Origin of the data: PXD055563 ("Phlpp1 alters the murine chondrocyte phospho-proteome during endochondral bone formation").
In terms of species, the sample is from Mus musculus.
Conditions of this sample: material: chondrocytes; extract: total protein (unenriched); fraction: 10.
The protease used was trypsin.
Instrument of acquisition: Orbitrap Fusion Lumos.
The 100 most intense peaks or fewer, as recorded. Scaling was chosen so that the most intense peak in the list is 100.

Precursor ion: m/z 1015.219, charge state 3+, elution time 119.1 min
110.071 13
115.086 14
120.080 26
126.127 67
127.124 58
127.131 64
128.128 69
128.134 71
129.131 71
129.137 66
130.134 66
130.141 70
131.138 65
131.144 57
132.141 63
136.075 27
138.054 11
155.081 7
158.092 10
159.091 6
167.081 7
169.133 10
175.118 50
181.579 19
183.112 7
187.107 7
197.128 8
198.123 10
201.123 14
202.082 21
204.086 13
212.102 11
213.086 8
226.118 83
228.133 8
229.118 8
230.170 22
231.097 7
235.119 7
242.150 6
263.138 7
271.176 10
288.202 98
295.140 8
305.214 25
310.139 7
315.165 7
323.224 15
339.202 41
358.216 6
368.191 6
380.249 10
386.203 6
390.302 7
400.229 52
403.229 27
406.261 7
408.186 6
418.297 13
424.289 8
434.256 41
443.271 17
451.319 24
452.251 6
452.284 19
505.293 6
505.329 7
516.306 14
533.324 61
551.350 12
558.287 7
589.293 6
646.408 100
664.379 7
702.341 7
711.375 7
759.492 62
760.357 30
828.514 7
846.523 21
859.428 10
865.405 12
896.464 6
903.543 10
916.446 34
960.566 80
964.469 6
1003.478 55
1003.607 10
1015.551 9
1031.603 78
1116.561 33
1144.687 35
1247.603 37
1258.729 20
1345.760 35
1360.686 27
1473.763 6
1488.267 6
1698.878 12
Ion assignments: 175.12 y1 +R, 288.20 y2 +L, 403.23 y3 +D, 589.29 y5 +AD, 760.36 y7 +GN, 859.43 y8 +V, 916.45 y9 +G, 1003.48 y10 +S, 1116.56 y11 +L, 1247.60 y12 +M, 1360.69 y13 +L, 1473.76 y14 +L, 1698.88 y16 +PQ, 434.26 b1 +[TMTpro]-E, 533.32 b2 +V, 646.41 b3 +I, 759.49 b4 +L, 846.52 b5 +S, 903.54 b6 +G, 960.57 b7 +G, 1031.60 b8 +A, 1144.69 b9 +I, 1258.73 b10 +N, 1345.76 b11 +S, 158.09 y1-NH3, 271.18 y2-NH3, 386.20 y3-NH3, 828.51 b5-H2O, 406.26 a1, 505.33 a2, 1003.61 a8, 183.11 int. LS-H2O, 198.12 int. PQ-CO, 201.12 int. LS, 202.08 int. NS, 226.12 int. PQ, 228.13 int. IN, 229.12 int. DL, 242.15 int. QL, 315.17 int. INS, 339.20 int. PQL, 358.22 int. LLM, 452.28 int. PQLL, 305.21 intact tag, 126.13 reporter, 127.12 reporter, 127.13 reporter, 128.13 reporter, 128.13 reporter, 129.13 reporter, 129.14 reporter, 130.13 reporter, 130.14 reporter, 131.14 reporter, 131.14 reporter, 132.14 reporter
Peptide: [TMTpro]-EVILSGGAINSPQLLMLSGVGNADDLR
Posterior probability: 0.99
Mods: a TMTpro tag on the N-terminus | Elemental formula: C125[13C]7H224N34[15N]2O43S | Matched intensity: 80% | Cleavages seen: 23 of 26 | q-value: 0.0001 | Protein match: Choline dehydrogenase, mitochondrial (Chdh, Q8BJ64) | Residues: 293-319 | Neutral mass: 3042.635 Da | Residues whose order the peaks leave open: P12-Q13, G21-N22, A23-D24